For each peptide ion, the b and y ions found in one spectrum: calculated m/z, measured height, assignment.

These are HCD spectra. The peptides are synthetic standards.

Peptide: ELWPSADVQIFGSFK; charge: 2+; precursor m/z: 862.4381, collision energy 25
243.134/150 [b2] | 429.213/220 [b3] | 438.235/60 [y4] | 526.266/20 [b4] | 585.303/100 [y5] |
648.335/789 [y12++] | 698.387/40 [y6] | 741.375/619 [y13++] | 826.446/60 [y7] | 925.514/50 [y8] |
1040.541/90 [y9] | 1111.578/60 [y10] | 1198.610/90 [y11] | 1295.663/999 [y12] | 1481.742/40 [y13]

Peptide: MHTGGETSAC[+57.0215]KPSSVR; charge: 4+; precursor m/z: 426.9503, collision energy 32
175.119/60 [y1] | 269.107/310 [b2] | 273.156/70 [y5++] | 337.203/50 [y6++] | 361.219/40 [y3] |
370.154/50 [b3] | 417.219/200 [y7++] | 427.176/20 [b4] | 448.251/100 [y4] | 452.737/180 [y8++] |
484.197/120 [b5] | 496.253/280 [y9++] | 545.304/999 [y5] | 546.777/90 [y10++] | 613.240/130 [b6] |
673.399/160 [y6] | 714.288/20 [b7] | 833.430/70 [y7] | 904.467/10 [y8]

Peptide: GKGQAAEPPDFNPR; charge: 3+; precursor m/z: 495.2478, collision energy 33
175.119/30 [y1] | 186.124/60 [b2] | 243.145/50 [b3] | 272.172/80 [y2] | 370.190/20 [b8++] |
371.204/40 [b4] | 373.185/350 [y6++] | 386.215/60 [y3] | 421.711/999 [y7++] | 442.241/100 [b5] |
513.278/130 [b6] | 533.283/370 [y4] | 642.321/270 [b7] | 648.310/250 [y5] | 739.373/20 [b8] |
745.363/779 [y6] | 842.416/200 [y7]

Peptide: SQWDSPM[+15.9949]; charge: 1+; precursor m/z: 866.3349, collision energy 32
166.053/90 [y1] | 216.098/210 [b2] | 263.106/999 [y2] | 350.138/220 [y3] | 402.177/40 [b3] |
517.204/20 [b4] | 604.236/40 [b5] | 651.244/20 [y5]

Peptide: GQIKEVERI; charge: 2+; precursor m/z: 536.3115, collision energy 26
186.087/999 [b2] | 443.771/500 [y7++] | 470.764/250 [b8++] | 645.357/749 [y5] | 773.452/999 [y6] |
886.536/500 [y7]

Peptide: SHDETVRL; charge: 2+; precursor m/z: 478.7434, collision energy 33
132.102/10 [y1] | 225.098/789 [b2] | 288.203/30 [y2] | 340.125/110 [b3] | 387.271/30 [y3] |
413.196/60 [b7++] | 435.227/509 [y7++] | 469.168/30 [b4] | 488.319/130 [y4] | 570.215/20 [b5] |
617.362/320 [y5] | 732.389/999 [y6]

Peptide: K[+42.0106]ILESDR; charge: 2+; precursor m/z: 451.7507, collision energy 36
175.119/320 [y1] | 284.197/100 [b2] | 290.146/20 [y2] | 377.178/210 [y3] | 397.281/20 [b3] |
506.221/200 [y4] | 619.305/999 [y5] | 732.389/240 [y6]

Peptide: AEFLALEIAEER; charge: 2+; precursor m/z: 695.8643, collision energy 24
175.119/50 [y1] | 201.087/280 [b2] | 304.162/100 [y2] | 348.155/569 [b3] | 461.239/280 [b4] |
504.241/390 [y4] | 522.290/30 [y9++] | 532.277/400 [b5] | 595.824/280 [y10++] | 617.325/440 [y5] |
645.361/230 [b6] | 746.368/739 [y6] | 774.403/220 [b7] | 859.452/959 [y7] | 887.487/130 [b8] |
930.489/999 [y8] | 958.524/90 [b9] | 1043.573/350 [y9] | 1190.642/200 [y10]

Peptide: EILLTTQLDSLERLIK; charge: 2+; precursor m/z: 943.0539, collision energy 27
147.113/493 [y1] | 243.134/617 [b2] | 260.197/284 [y2] | 356.218/851 [b3] | 469.302/358 [b4] |
529.382/210 [y4] | 570.350/222 [b5] | 708.906/271 [y12++] | 756.917/592 [b13++] | 765.448/740 [y13++] |
813.459/542 [b14++] | 821.991/728 [y14++] | 858.541/691 [y7] | 912.540/160 [b8] | 973.568/432 [y8] |
1027.567/160 [b9] | 1086.652/358 [y9] | 1214.710/444 [y10] | 1227.683/148 [b11] | 1315.758/801 [y11] |
1416.806/999 [y12] | 1529.890/308 [y13] | 1625.911/173 [b14] | 1738.995/247 [b15]